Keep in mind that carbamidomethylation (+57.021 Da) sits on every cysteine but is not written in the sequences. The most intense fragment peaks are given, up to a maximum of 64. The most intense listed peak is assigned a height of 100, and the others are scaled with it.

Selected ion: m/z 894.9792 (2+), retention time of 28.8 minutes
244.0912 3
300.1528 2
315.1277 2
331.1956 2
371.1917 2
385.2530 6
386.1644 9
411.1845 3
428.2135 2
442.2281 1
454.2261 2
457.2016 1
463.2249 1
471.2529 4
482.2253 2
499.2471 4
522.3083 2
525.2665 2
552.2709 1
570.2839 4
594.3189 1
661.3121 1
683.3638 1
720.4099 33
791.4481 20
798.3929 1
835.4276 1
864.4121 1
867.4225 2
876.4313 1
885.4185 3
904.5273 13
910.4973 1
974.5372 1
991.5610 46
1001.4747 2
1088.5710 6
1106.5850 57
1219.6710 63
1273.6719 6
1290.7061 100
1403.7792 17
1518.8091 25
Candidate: AAQDIALDSLAPTHPIR
Confidence: high
PTMs: none
Formula: C78H129N23O25
Monoisotopic mass: 1787.9530 Da
Explained intensity: 95%
Backbone bonds with an ion: 11 of 16
Source protein: 14-3-3 domain-containing protein (PPAR00522_LOCUS3004, A0A7S0YEX3)
Protein positions: 159-175
Precursor neutral mass: 1787.944 Da
Order not shown by the fragments: A1-Q3, P12-T13, P15-R17
Peaks accounted for:
244.0912 → int(QD)
300.1528 → int(DIA)
315.1277 → int(AQD)
385.2530 → y3+
386.1644 → b4+
428.2135 → int(AQDI)
471.2529 → a5+
482.2253 → b5-NH3+
499.2471 → b5+
522.3083 → y4+
552.2709 → b6-H2O+
570.2839 → b6+
683.3638 → b7+
720.4099 → y6+
791.4481 → y7+
798.3929 → b8+
885.4185 → b9+
904.5273 → y8+
974.5372 → y9-NH3+
991.5610 → y9+
1088.5710 → y10-H2O+
1106.5850 → y10+
1219.6710 → y11+
1273.6719 → y12-NH3+
1290.7061 → y12+
1403.7792 → y13+
1518.8091 → y14+

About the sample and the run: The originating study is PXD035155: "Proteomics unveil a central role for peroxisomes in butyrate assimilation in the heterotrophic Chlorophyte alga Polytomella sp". The sample under study is from Polytomella sp. SAG 198.80. Sample conditions: strain: SAG 198.80; material: cells; medium: HAP medium with acetate (1 gC/L); time: exponential growth phase. Proteolysis was carried out with trypsin. The spectra were recorded on Q Exactive HF.